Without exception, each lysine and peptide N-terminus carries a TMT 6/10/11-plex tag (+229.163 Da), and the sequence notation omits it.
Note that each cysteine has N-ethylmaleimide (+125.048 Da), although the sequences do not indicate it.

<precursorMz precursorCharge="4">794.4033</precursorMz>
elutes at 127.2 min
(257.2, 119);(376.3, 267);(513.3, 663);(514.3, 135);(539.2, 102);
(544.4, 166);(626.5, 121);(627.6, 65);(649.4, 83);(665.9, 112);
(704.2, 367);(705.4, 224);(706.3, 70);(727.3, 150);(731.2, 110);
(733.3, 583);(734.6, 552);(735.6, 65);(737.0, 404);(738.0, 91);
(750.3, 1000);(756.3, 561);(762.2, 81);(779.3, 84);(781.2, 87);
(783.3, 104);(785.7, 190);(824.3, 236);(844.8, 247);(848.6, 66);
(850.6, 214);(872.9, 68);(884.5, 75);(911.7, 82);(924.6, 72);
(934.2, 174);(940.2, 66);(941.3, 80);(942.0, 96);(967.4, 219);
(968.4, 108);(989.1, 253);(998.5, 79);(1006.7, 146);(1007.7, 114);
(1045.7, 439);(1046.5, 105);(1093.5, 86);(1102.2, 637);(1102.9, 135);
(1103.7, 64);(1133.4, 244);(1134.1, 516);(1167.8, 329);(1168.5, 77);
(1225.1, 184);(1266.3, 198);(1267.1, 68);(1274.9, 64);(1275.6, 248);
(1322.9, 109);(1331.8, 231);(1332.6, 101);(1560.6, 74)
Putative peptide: NVFDFDSYNNDMREILMNTLHK
Chance of being right: 0.99
Theoretical neutral mass: 3173.5680 Da
Mass error: +5.1 ppm
Cleavages seen: 13 of 21
Protein: von Willebrand factor A domain-containing protein 8 (Vwa8, Q8CC88)
Residues: 1000-1021
Protein's organism: Mus musculus
Neutral mass: 3173.584 Da
Order not fixed by the main ion series: N1-V2, F3-D4, F5-D6, S7-D11, M12-R13
Annotation: y2 513.3; b16 2+ 1102.2; b15 2+ 1045.7; y16 3+ 737.0; b17 2+ 1167.8; y1 376.3; b14 2+ 989.1; y18 3+ 824.3; b20 2+ 1331.8; b6 967.4; b19-H2O 2+ 1266.3; y4 727.3; y2 iso1 514.3; y3 626.5; y2 2+ 257.2; b6 iso1 968.4; y11 3+ 539.2; b11 2+ 781.2; y20 3+ 911.7; b11 1560.6; b13 2+ 924.6; y3 iso1 627.6; b19 2+ 1274.9

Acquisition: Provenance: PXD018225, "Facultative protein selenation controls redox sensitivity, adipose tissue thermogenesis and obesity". Derived from Mus musculus. Enzyme: trypsin. The measurements used LTQ Orbitrap Velos as the mass spectrometer and CID for fragmentation. The fragment scans are low resolution (about ±0.5 m/z).